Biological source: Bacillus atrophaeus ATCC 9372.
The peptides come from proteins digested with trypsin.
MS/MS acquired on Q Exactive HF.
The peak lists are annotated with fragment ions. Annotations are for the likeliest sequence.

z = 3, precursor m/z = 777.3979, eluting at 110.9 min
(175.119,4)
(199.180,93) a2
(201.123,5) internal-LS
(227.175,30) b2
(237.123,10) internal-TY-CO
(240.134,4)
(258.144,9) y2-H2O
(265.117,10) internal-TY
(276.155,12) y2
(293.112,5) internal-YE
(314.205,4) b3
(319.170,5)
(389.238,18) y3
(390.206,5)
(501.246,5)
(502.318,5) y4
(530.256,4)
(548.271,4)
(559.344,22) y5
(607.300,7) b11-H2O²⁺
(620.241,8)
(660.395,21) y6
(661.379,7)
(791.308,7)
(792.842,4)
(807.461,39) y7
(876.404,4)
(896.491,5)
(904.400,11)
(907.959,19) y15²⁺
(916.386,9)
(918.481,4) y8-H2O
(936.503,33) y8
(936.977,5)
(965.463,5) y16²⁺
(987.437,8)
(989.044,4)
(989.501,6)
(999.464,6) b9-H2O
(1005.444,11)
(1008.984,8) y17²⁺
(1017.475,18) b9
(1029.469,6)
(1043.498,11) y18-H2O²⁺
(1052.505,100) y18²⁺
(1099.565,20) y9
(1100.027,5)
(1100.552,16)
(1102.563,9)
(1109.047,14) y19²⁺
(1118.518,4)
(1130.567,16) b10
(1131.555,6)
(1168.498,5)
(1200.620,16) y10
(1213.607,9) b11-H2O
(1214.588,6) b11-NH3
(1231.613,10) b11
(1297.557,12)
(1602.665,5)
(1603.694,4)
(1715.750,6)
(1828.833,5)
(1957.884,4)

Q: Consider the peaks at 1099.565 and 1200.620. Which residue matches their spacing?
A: Peak-to-peak difference 101.055; matches threonine (T), residue mass 101.048.

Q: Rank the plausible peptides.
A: {"LLSSDERESITYEFTGLLEK": "99%"}

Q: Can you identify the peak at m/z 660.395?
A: What appears at m/z 660.395 is y6, namely the last 6 residues (TGLLEK), charge 1+.

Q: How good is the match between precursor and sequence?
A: From the calculated m/z, 777.3969, an error of +1.3 ppm follows.

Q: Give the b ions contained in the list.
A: b2, b3, b9, b10 and b11.

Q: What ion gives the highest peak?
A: Identity of m/z 1052.505: y18²⁺ - the last 18 residues (SSDERESITYEFTGLLEK), charge 2+.